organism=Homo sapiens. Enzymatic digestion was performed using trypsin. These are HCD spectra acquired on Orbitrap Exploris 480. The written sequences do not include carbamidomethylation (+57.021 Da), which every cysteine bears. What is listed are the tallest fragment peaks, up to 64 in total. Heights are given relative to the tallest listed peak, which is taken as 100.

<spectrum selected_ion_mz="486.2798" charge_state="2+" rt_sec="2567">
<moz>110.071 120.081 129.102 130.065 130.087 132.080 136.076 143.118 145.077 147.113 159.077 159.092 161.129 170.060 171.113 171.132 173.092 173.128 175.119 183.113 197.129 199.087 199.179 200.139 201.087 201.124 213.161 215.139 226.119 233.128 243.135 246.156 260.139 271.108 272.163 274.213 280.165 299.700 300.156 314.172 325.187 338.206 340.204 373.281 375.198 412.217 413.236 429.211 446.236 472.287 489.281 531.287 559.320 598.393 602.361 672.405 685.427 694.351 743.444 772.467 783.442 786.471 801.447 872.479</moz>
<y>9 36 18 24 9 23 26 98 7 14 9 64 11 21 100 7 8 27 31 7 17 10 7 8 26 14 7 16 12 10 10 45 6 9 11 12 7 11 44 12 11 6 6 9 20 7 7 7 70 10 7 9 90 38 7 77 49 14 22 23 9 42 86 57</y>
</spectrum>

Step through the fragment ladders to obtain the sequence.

The precursor at m/z 486.2798, charge 2+, has a neutral mass of 970.545 Da.

Beginning at water plus a proton (19.018), read the y ions from the C-terminus:
y1 175.119: +156.101 = R
y2 246.156: +71.037 = A
y3 375.198: +129.042 = E
y4 446.236: +71.038 = A
y5 559.320: +113.084 = L/I
y6 672.405: +113.085 = L/I
y7 801.447: +129.042 = E
y8 872.479: +71.032 = A
The last y ion falls 99.07 short of MH+, which corresponds to V

Beginning at a proton (1.007), read the b ions from the N-terminus:
b2 171.113: +170.106 = a gap, perhaps A + V, or G + L/I
b3 300.156: +129.043 = E
b4 413.236: +113.080 = L/I

The assignment is VAELLAEAR, and calculation gives its mass as 970.545 Da. The masses do not tell L from I, so that choice is not read from the ladders.

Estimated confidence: 99%
Peaks accounted for:
| m/z | ion |
|---|---|
| 143.118 | a2+ |
| 171.113 | b2+ |
| 173.092 | int AE-CO |
| 175.119 | y1+ |
| 201.087 | int AE |
| 215.139 | int EL-CO |
| 243.135 | int EL |
| 246.156 | y2+ |
| 272.163 | a3+ |
| 280.165 | y5++ |
| 300.156 | b3+ |
| 314.172 | int AEL |
| 375.198 | y3+ |
| 413.236 | b4+ |
| 429.211 | y4-NH3+ |
| 446.236 | y4+ |
| 559.320 | y5+ |
| 672.405 | y6+ |
| 783.442 | y7-H2O+ |
| 801.447 | y7+ |
| 872.479 | y8+ |